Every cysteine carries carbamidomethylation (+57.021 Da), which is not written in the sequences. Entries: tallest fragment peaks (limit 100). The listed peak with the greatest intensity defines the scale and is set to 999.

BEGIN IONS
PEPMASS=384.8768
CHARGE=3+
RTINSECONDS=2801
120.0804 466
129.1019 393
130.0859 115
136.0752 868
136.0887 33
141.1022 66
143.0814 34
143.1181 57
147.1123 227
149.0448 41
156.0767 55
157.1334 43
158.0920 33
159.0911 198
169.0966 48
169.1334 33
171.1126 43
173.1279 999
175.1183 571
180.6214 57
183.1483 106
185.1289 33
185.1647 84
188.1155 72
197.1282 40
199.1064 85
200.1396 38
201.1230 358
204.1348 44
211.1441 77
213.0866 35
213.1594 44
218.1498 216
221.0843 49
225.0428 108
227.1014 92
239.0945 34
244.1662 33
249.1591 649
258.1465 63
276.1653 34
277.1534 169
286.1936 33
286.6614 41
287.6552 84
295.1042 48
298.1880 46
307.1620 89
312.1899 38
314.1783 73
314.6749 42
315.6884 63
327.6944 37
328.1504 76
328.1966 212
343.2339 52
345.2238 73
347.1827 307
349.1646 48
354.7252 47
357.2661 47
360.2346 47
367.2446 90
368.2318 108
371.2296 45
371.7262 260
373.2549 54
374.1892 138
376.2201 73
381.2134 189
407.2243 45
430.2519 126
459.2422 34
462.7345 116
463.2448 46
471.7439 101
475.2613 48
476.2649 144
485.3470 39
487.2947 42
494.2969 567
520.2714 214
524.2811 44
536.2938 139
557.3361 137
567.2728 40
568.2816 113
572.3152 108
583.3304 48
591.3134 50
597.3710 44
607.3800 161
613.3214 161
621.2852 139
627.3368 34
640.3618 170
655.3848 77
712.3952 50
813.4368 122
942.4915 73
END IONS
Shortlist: {"LPETVHMAVR": 0.99}
Mods: none
Calculated monoisotopic mass: 1151.6121 Da
Precursor error: -3.1 ppm
Share of listed intensity explained: 20%
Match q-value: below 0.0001
Order taken from the database: A8-V9
Peak labels: y(1)-NH3 158.09 | y(1) 175.12 | a(2) 183.15 | b(2) 211.14 | y(5)++ 307.16 | a(3) 312.19 | y(3)-NH3 328.20 | y(3) 345.22 | y(9)+++ 347.18 | y(7)++ 407.22 | y(4)-NH3 459.24 | y(8)-H2O++ 462.73 | y(8)++ 471.74 | y(4) 476.26 | y(9)++ 520.27 | y(5) 613.32 | y(6) 712.40 | y(7) 813.44 | y(8) 942.49

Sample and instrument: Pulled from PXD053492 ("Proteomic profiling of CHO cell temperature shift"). The analysed material came from Cricetulus griseus. Conditions of this sample: strain: CHO-K1 (monoclonal antibody producing); material: cells; medium: SFM-II; treatment: temperature shift to 31 °C. The protease used was trypsin. Acquisition: HCD on Orbitrap Eclipse.